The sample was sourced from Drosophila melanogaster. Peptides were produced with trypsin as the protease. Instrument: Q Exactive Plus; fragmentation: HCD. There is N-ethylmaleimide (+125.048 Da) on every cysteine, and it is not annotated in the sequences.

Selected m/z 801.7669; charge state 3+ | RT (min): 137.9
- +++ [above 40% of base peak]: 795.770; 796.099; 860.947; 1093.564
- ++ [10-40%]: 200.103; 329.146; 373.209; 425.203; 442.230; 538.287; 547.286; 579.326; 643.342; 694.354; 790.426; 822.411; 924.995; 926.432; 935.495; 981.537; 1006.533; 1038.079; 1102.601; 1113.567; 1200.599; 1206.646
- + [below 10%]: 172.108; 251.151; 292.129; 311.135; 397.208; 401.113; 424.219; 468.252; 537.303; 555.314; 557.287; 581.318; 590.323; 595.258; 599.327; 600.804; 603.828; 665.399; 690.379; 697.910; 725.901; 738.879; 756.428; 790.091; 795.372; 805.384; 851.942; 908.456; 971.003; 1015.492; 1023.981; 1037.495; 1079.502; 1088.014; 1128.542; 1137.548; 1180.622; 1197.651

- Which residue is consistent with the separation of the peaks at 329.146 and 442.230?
  Spacing 113.084 -> leucine or isoleucine (L/I), residue mass 113.084.

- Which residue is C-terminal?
  Lysine (K)

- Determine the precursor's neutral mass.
  2402.279 Da, i.e. (m/z − 1.00728) × 3.

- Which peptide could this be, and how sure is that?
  {"QAELLKPTSTQISAIQDFREK": "99%"}

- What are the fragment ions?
  579.326 y4; 694.354 y5 +D; 822.411 y6 +Q; 935.495 y7 +I; 468.252 y7²⁺; 1006.533 y8 +A; 1093.564 y9 +S; 547.286 y9²⁺; 1206.646 y10 +I; 603.828 y10²⁺; 860.947 y15²⁺; 924.995 y16²⁺ +K; 981.537 y17²⁺ +L; 1038.079 y18²⁺ +L; 1102.601 y19²⁺ +E; 200.103 b2 +QA; 329.146 b3 +E; 442.230 b4 +L; 555.314 b5 +L; 1197.651 b11; 599.327 b11²⁺; 805.384 y6-NH3; 851.942 y15-H2O²⁺; 311.135 b3-H2O; 424.219 b4-H2O; 425.203 b4-NH3; 537.303 b5-H2O; 538.287 b5-NH3; 665.399 b6-H2O; 1180.622 b11-NH3; 590.323 b11-H2O²⁺; 690.379 b13-H2O²⁺; 725.901 b14-H2O²⁺; 172.108 a2; 795.770 precursor-H2O³⁺; 796.099 precursor-NH3³⁺

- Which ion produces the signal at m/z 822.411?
  m/z 822.411 is labelled y6, which refers to the last 6 residues (QDFREK), charge 1+.

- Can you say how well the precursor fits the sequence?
  -0.7 ppm, based on a calculated m/z of 801.7675.

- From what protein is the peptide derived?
  Adenylyl cyclase-associated protein (capt, Q9VPX6), residues 419 to 439.

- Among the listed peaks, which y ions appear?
  y4, y5, y6, y7, y8, y9, y10, y15, y16, y17, y18 and y19.